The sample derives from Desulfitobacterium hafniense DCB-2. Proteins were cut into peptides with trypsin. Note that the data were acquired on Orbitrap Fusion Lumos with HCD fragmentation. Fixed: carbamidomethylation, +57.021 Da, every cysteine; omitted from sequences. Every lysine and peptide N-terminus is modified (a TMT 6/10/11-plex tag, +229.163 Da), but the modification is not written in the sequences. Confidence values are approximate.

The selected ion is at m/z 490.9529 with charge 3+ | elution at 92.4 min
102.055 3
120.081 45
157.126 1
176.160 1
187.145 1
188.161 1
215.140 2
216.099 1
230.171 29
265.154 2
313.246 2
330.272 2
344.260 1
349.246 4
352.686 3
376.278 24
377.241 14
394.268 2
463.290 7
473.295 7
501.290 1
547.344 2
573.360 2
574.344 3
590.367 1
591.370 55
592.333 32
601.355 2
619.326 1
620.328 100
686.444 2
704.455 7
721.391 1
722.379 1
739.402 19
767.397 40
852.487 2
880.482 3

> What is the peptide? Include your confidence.
1. FNEFITNK (prob. 99%)

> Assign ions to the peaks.
immonium E (102.055); immonium F (120.081); internal IT-CO (187.145); internal IT (215.140); internal TN (216.099); whole tag (230.171); a1 (349.246); y1 (376.278); b1 (377.241); a2 (463.290); y2-NH3 (473.295); y3-H2O (573.360); y3-NH3 (574.344); y3 (591.370); a3 (592.333); b3 (620.328); y4-H2O (686.444); y4 (704.455); a4 (739.402); b4 (767.397); a5 (852.487); b5 (880.482)